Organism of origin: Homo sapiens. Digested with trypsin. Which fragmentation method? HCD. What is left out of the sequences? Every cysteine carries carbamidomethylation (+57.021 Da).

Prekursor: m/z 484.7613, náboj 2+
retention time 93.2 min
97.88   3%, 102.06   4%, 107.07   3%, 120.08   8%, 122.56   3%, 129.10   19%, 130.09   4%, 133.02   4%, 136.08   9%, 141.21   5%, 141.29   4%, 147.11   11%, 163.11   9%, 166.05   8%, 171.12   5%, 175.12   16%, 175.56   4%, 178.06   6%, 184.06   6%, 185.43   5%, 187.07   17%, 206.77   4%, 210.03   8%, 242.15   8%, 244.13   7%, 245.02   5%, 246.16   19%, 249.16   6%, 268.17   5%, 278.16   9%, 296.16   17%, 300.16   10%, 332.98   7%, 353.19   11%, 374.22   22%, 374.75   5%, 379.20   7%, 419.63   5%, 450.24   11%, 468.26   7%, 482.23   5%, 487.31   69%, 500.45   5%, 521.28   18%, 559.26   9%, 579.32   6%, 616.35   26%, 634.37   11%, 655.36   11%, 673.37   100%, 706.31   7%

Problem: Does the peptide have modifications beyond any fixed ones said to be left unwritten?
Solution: Yes: cyclisation to pyroglutamate on the N-terminus.

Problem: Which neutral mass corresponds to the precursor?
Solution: The expression (m/z − 1.00728) × 2 evaluates to 967.508 Da.

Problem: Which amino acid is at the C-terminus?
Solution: Arginine (R)

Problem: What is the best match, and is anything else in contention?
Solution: (pyro)-QALGELQAR [0.99]

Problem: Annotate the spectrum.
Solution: 102.06 imm. E; 166.05 b2-NH3; 171.12 int(LG); 175.12 y1; 187.07 int(GE); 242.15 int(LQ); 246.16 y2; 268.17 a3; 278.16 b3-H2O; 296.16 b3; 300.16 int(LGE); 353.19 b4; 374.22 y3; 482.23 b5; 487.31 y4; 616.35 y5; 655.36 y6-H2O; 673.37 y6

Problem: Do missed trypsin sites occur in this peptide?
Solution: Missed cleavages: none.